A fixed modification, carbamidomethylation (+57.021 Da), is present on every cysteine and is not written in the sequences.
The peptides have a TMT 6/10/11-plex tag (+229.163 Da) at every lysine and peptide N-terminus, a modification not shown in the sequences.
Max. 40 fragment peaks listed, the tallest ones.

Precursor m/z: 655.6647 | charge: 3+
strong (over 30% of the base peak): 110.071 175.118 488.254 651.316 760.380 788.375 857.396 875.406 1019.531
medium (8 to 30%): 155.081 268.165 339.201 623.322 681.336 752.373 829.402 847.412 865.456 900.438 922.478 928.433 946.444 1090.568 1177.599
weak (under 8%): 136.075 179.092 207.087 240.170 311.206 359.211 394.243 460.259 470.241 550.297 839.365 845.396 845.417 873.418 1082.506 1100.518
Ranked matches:
1. EEYHSAPGLAMLFDR | almost certain
Modifications: only the fixed ones; Formula: C85[13C]4H134N21[15N]O26S; Intensity explained: 91%; From protein: EF-hand domain-containing protein (NEMVEDRAFT_v1g247152, A7SSK5); Protein's organism: Nematostella vectensis; Neutral mass: 1963.972 Da; Residues the ladder does not order: L12-D14
Matched peaks: 110.07 [H immonium] | 136.08 [Y immonium] | 155.08 [internal PG] | 175.12 [y1] | 268.17 [internal PGL] | 339.20 [internal APGL] | 359.21 [b1] | 460.26 [a2] | 470.24 [b2-H2O] | 488.25 [b2] | 550.30 [y4] | 623.32 [a3] | 651.32 [b3] | 681.34 [y5] | 752.37 [y6] | 760.38 [a4] | 788.38 [b4] | 847.41 [a5] | 857.40 [b5-H2O] | 865.46 [y7] | 875.41 [b5] | 922.48 [y8] | 928.43 [b6-H2O] | 946.44 [b6] | 1019.53 [y9] | 1082.51 [b8-H2O] | 1090.57 [y10] | 1100.52 [b8] | 1177.60 [y11]

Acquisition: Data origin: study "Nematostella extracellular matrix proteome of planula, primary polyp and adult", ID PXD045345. Source species: Nematostella vectensis. Sample conditions: material: decellularized mesoglea (extracellular matrix). Enzyme used for proteolysis: trypsin. Spectra were acquired on Q Exactive.